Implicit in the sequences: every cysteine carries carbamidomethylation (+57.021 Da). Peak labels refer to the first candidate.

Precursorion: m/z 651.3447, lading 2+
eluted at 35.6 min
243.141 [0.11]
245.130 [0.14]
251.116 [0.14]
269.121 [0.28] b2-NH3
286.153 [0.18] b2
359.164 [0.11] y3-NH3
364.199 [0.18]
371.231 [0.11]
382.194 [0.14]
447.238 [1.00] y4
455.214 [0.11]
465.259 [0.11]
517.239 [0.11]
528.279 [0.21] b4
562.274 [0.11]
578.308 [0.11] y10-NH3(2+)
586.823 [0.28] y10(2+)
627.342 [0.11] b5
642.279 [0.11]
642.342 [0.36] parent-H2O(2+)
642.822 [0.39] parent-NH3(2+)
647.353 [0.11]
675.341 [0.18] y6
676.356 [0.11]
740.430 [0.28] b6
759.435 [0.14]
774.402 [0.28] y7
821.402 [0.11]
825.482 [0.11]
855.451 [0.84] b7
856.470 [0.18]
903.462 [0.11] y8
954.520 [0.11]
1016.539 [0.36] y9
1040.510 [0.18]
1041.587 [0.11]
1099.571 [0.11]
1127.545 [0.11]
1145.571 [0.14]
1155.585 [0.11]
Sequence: ERLEVLDANSR, 0.99
Modifications: none; Monoisotopic mass: 1300.6735 Da; Mass error: +1.0 ppm; Explained intensity: 63%; Backbone bonds with an ion: 7 of 10; Precursor neutral mass: 1300.675 Da; Order not shown by the fragments: A8-R11

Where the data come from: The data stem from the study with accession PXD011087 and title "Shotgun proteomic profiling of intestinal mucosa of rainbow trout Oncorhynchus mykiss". The sample was obtained from Oncorhynchus mykiss. Conditions of this sample: material: posterior intestinal mucosa; treatment: Yersinia ruckeri biotype 2 (A7959-11) bath exposure; time: 3 days post exposure; extract: FASP tryptic digest. The proteins underwent trypsin digestion. MS/MS acquired on TripleTOF 5600.